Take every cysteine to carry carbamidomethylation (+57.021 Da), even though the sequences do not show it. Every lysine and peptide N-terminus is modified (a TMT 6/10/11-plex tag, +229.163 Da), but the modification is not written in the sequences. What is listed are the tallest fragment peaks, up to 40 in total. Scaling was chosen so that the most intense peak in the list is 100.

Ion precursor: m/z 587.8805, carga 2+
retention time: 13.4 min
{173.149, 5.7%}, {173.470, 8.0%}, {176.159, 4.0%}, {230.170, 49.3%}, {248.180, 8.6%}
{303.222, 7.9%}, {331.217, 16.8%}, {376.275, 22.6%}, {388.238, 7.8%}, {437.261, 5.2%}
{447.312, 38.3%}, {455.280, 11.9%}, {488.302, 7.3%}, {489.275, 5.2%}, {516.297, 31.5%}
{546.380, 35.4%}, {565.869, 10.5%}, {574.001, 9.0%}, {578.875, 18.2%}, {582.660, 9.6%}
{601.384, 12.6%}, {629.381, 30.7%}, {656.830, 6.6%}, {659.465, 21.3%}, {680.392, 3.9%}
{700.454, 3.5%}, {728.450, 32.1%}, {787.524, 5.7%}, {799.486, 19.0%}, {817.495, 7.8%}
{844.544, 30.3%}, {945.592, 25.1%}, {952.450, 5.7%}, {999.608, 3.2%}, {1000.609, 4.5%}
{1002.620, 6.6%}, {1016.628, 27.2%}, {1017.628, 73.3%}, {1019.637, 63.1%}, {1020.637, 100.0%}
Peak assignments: y1 at 376.275, y2 at 447.312, y3 at 546.380, y4 at 659.465, y5 at 787.524, y6 at 844.544, b1 at 331.217, b2 at 388.238, b3 at 516.297, b4 at 629.381, b5 at 728.450, b6 at 799.486, a1 at 303.222, a3 at 488.302, a4 at 601.384, a5 at 700.454, precursor-H2O++ at 578.875, cleaved tag at 230.170
Putative peptide: TGQIVAK, very high, 99%
Molecular formula: C47[13C]8H97N11[15N]2O14; Monoisotopic mass: 1173.7487 Da; Mass error: -1.9 ppm; Share of listed intensity explained: 49%; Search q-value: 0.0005; Protein's organism: Chaetomium thermophilum; Precursor neutral mass: 1173.746 Da; Order not fixed by the main ion series: none

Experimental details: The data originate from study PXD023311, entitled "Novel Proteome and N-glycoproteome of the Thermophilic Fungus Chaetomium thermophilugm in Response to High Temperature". This sample is of Thermochaetoides thermophila origin. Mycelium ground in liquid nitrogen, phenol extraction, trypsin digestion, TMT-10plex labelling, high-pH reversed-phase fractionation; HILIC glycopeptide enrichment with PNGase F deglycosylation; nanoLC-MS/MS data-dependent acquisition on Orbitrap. Experimental condition: strain: CGMCC 3.17990; material: mycelium; medium: CCM medium; time: 3 days growth; temperature: 30, 50 and 55 °C mixed in one TMT set; fraction: 16. The proteins underwent trypsin digestion. Acquired on Q Exactive Plus with HCD.